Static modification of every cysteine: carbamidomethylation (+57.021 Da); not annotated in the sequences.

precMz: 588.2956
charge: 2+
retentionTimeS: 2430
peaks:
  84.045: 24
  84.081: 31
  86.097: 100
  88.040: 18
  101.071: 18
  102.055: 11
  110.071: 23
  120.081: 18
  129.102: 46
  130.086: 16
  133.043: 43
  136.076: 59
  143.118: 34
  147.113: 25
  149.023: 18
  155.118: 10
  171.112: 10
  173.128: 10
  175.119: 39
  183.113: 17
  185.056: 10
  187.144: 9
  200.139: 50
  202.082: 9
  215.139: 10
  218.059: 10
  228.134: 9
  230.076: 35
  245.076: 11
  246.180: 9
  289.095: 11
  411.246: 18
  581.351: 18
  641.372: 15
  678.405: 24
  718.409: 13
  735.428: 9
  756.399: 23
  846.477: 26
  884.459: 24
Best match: NLQDAM(+15.99)NVVR
Posterior probability: 0.60
Other possibilities: something else 0.40
Precursor neutral mass: 1174.577 Da
Interpreted peaks: imm. L/I = 86.097; a2 = 200.139; y1 = 175.119; imm. Q-NH3 = 84.045; y8-CH4SO = 884.459; y7-CH4SO = 756.399; imm. D = 88.040; imm. Q = 101.071; y6-CH4SO = 641.372; b2 = 228.134

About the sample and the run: Species sampled: Schistosoma mansoni. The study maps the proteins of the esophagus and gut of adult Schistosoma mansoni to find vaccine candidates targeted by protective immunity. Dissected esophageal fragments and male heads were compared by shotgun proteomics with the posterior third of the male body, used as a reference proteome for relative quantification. Conditions of this sample: material: male head; time: adult, 45 days after mouse infection; sex: male. Digest: trypsin.